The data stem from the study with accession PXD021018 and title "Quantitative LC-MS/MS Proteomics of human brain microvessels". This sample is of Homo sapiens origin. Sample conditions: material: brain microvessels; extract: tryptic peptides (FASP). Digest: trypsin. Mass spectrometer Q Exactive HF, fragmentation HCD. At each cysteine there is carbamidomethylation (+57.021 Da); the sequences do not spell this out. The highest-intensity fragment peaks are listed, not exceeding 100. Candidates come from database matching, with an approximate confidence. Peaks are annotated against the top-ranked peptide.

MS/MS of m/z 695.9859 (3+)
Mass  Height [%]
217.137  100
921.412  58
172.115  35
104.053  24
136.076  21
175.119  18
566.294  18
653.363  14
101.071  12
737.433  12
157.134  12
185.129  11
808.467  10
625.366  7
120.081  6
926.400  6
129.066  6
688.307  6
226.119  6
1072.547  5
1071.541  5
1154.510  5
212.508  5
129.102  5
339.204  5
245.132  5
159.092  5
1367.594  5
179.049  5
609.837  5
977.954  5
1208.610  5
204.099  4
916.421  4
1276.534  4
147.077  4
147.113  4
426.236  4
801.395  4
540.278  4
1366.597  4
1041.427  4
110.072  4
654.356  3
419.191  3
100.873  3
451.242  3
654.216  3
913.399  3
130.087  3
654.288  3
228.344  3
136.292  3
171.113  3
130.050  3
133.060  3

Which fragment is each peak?
y1+ +R 175.119, y4+ +EYV 566.294, y7+ +NMD 926.400, y8+ +D 1041.427, y9+ +I 1154.510, y11+ +PD 1366.597, y15++ 921.412, y16++ +I 977.954, b2+ +MI 245.132, a2+ 217.137, M immonium 104.053, Y immonium 136.076, y11+ M+1 1367.594

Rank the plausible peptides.
MISTMRPDIDNMDEYVR
Posterior probability: 99%
Close rivals: none close

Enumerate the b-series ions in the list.
b2.

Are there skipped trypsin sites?
No missed sites.